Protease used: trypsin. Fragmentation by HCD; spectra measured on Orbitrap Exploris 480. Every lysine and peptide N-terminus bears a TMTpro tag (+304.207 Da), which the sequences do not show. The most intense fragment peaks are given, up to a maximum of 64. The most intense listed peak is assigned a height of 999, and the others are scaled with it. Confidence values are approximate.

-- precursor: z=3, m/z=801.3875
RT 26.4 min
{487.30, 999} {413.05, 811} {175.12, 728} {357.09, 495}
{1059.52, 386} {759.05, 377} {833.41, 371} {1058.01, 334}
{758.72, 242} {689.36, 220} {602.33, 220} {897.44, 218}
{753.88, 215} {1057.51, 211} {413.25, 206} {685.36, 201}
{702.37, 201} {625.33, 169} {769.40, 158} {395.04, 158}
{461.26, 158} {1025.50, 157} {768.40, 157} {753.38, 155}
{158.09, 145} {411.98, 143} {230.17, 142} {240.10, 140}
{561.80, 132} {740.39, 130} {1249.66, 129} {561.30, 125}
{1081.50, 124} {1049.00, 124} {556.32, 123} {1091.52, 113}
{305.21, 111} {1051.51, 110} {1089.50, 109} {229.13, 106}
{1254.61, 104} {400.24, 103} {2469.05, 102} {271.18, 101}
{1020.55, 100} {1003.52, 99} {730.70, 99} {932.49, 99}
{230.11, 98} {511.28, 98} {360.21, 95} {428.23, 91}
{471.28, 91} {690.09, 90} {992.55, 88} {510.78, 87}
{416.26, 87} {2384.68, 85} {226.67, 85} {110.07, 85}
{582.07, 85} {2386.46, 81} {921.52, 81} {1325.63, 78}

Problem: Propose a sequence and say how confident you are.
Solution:
* EREMVATQQEM[Oxidation]M[Oxidation]DAQLR 99%

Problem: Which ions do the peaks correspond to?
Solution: y1-NH3 158.09, y1 175.12, y2-NH3 271.18, intact tag 305.21, b3²⁺ 360.21, y3 416.26, y4 487.30, b6²⁺ 510.78, b6²⁺ iso1 511.28, b7²⁺ 561.30, b7²⁺ iso1 561.80, y5 602.33, b8²⁺ 625.33, y6-CH4SO 685.36, b9²⁺ 689.36, b3-NH3 702.37, b10²⁺ 753.88, b4-NH3 833.41, b5-NH3 932.49, a6 992.55, b6-NH3 1003.52, b6 1020.55, y9-CH4SO 1089.50, b8 1249.66

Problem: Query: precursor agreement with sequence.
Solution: Error in ppm: +1.9 (calculated m/z 801.3860).

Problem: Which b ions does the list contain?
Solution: b3, b6, b7, b8, b9 and b10.

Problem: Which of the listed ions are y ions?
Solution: y1, y3, y4 and y5.